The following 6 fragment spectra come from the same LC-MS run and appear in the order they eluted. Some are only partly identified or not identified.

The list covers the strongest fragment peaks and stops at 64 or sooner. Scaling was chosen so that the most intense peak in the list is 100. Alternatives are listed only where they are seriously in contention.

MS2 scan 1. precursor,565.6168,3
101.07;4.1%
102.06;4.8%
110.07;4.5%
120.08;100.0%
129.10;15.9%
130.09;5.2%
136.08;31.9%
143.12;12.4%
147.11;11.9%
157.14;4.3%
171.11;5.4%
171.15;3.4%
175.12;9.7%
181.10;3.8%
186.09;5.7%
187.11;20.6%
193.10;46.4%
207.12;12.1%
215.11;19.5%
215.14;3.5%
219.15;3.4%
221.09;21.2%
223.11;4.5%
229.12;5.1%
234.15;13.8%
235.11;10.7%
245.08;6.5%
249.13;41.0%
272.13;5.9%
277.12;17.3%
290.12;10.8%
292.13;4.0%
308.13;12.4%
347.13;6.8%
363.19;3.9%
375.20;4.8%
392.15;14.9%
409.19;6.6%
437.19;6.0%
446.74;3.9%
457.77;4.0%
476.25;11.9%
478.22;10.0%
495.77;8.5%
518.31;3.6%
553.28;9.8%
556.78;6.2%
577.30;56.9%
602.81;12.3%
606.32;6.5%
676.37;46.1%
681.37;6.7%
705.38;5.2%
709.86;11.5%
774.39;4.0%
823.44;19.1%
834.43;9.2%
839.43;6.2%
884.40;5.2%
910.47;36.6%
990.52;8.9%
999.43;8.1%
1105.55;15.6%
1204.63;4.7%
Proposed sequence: FEDVVDGVEVKN(+0.98)ESK
Confidence: 99%
Peak identities:
ion	m/z
y1	147.11
y2	234.15
y3	363.19
y4	478.22
y5	606.32
y6	705.38
y7	834.43
y9	990.52
y9^2+	495.77
y10	1105.55
y10^2+	553.28
y11	1204.63
y11^2+	602.81
y13^2+	709.86
y14^2+	774.39
b2	277.12
b3	392.15
y1-18	129.10
y1-17	130.09
a2	249.13
int VDG	272.13
immonium E	102.06
immonium F	120.08

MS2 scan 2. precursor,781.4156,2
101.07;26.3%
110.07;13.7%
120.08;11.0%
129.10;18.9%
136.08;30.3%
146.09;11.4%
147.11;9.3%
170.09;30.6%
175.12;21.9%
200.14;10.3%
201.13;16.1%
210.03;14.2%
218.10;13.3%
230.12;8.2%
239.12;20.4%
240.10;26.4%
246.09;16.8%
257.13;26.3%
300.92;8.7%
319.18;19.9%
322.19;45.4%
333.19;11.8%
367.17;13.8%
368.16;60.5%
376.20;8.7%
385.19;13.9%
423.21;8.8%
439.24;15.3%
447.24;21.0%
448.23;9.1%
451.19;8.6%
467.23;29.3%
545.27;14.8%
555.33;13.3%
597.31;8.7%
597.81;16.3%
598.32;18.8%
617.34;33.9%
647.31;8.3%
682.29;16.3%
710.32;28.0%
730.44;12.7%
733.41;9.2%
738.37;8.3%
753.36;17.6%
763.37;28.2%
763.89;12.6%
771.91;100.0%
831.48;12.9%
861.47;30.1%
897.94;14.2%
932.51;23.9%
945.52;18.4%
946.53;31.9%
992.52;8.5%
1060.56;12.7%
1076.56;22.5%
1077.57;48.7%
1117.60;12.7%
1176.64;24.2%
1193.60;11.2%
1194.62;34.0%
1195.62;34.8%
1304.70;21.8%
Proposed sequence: QQQVMNTLGLANSR isolated at M+2
Confidence: 99%
Peak identities:
ion	m/z
y1	175.12
y3	376.20
y4	447.24
y6	617.34
y7	730.44
y8	831.48
y9	945.52
y10	1076.56
b2	257.13
b3	385.19
b2-18	239.12
b2-17	240.10
b3-17	368.16
b4-17	467.23
a1	101.07
y9 iso1	946.53
y10 iso1	1077.57

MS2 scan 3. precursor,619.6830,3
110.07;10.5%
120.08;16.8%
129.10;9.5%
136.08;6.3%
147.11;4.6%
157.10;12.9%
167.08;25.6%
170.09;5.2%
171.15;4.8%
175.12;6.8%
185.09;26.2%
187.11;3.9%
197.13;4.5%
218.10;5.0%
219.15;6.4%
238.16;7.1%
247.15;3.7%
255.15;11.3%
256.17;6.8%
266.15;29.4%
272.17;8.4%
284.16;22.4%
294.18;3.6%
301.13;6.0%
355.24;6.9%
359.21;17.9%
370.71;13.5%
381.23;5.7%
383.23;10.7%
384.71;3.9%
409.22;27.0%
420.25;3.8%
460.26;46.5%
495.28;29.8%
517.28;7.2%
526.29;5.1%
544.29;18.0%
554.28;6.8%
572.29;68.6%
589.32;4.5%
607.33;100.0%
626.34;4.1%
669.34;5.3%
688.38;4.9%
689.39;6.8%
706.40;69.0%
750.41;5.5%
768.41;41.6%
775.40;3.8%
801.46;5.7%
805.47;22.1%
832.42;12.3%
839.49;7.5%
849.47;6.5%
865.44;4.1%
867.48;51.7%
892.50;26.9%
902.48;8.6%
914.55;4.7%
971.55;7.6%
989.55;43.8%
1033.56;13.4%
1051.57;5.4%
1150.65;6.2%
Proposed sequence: ASIHYPVVPSVVFTSPR isolated at M+1
Confidence: 99%
Peak identities:
ion	m/z
y1	175.12
y2	272.17
y3	359.21
y4	460.26
y5	607.33
y6	706.40
y7	805.47
y8	892.50
y9	989.55
y9^2+	495.28
y15^2+	849.47
b4	409.22
b5	572.29
b6	669.34
b7	768.41
b7^2+	384.71
b8	867.48
b10	1051.57
b10^2+	526.29
b11	1150.65
y2-17	255.15
y5-18	589.32
y9-18	971.55
b5-18	554.28
b7-18	750.41
b10-18	1033.56
b10-18^2+	517.28
a4	381.23
a5	544.29
a8	839.49
int PS-28	157.10
int PS-18	167.08
int PS	185.09
int SV	187.11
int PV	197.13
int VF-28	219.15
int VF	247.15
int VPS-18	266.15
int VPS	284.16
int HY	301.13
int VVPS	383.23
immonium H	110.07
immonium F	120.08
immonium Y	136.08

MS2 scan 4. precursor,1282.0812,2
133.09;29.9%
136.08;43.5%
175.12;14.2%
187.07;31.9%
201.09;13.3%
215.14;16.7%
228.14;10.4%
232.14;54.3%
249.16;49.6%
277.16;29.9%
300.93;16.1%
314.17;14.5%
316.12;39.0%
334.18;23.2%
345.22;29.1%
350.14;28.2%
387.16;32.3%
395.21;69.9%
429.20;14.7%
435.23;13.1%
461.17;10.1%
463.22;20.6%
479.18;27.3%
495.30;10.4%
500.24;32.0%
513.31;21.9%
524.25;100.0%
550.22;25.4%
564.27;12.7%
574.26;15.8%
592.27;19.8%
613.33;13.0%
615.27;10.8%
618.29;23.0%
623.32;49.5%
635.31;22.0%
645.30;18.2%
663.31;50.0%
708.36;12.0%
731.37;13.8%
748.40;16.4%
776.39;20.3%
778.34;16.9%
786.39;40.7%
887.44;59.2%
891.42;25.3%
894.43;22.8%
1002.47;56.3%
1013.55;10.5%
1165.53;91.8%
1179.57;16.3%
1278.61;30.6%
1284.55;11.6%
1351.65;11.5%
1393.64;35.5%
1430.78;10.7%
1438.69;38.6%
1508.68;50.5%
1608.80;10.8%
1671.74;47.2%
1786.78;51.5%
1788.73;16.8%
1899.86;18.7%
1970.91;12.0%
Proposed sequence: LYGEEALDYDDIYDTYVEYGR isolated at M+1
Confidence: 99%
Peak identities:
ion	m/z
y1	175.12
y2	232.14
y3	395.21
y4	524.25
y5	623.32
y6	786.39
y7	887.44
y8	1002.47
y9	1165.53
y10	1278.61
y11	1393.64
y12	1508.68
y13	1671.74
y14	1786.78
y15	1899.86
y16	1970.91
b2	277.16
b3	334.18
b4	463.22
b5	592.27
b6	663.31
b7	776.39
b8	891.42
b11	1284.55
b5-18	574.26
b6-18	645.30
a2	249.16
a4	435.23
a5	564.27
a6	635.31
a7	748.40
int GE	187.07
int EA	201.09
int EAL	314.17
int GEE	316.12
int YGE	350.14
int GEEA	387.16
int EALD	429.20
int YGEE	479.18
immonium Y	136.08

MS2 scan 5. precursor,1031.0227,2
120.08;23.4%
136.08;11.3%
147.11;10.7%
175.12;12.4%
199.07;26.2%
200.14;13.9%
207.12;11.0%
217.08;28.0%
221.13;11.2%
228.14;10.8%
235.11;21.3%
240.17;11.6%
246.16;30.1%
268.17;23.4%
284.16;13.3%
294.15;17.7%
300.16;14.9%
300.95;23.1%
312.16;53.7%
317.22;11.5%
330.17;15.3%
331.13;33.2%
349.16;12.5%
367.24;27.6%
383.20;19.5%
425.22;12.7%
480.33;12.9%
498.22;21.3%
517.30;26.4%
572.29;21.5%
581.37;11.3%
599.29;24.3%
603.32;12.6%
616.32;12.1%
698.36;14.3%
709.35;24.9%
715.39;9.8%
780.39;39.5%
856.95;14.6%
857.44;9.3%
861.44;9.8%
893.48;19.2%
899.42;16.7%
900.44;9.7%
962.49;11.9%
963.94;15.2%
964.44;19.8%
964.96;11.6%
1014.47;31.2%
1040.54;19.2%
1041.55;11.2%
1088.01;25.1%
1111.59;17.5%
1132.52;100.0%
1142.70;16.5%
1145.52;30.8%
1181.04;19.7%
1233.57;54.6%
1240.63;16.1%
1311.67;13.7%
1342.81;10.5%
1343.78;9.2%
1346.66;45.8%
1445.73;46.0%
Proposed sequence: AYNPGIVLTPMWDEIDAR
Confidence: 90%
Peak identities:
ion	m/z
y1	175.12
y2	246.16
y9	1132.52
y10	1233.57
y11	1346.66
y12	1445.73
y15^2+	856.95
b2	235.11
b3	349.16
b6	616.32
b7	715.39
b6-17	599.29
b7-17	698.36
a2	207.12
int PGI	268.17
int IDA	300.16
int PGIV	367.24
int PGIVL	480.33
int PGIVLT	581.37
immonium Y	136.08

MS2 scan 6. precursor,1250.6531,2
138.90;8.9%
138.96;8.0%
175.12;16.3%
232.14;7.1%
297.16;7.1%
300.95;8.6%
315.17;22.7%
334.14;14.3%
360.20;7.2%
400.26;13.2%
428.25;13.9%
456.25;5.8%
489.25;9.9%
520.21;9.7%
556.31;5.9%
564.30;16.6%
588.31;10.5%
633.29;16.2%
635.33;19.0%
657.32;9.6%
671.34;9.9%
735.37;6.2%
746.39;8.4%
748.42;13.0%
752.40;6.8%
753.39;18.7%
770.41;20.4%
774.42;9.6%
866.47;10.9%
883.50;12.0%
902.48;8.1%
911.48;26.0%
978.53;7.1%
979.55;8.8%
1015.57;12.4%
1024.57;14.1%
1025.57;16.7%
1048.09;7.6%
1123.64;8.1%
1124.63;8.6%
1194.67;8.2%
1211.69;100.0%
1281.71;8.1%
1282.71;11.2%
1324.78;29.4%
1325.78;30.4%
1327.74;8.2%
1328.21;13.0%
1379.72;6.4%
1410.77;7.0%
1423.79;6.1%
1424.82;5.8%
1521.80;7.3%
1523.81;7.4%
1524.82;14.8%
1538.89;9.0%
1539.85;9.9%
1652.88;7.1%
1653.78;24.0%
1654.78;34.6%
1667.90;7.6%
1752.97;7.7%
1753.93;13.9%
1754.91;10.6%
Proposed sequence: ADFADLLTQNQ(+0.98)SAVIYLANFQR isolated at M+1
Confidence: 50%
Other contenders: ADFADLLTQN(+0.98)QSAVIYLANFQR isolated at M+1 (confidence 20%); ADFADLLTQ(+0.98)NQSAVIYLANFQR isolated at M+1 (confidence 15%); none of these (confidence 15%)
Peak identities under the best match:
ion	m/z
y1	175.12
y4	564.30
y5	635.33
y6	748.42
y7	911.48
y8	1024.57
y9	1123.64
y10	1194.67
y11	1281.71
y12	1410.77
b3	334.14
b5	520.21
b6	633.29
b7	746.39
y8 iso1	1025.57
y9 iso1	1124.63
y11 iso1	1282.71

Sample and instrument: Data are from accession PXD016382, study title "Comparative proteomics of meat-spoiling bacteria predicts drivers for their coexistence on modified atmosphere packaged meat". Conditions of this sample: material: bacterial cells; medium: meat simulation medium; time: exponential growth phase. Enzyme: trypsin. Tandem mass spectra were obtained on Q Exactive HF-X by means of HCD fragmentation.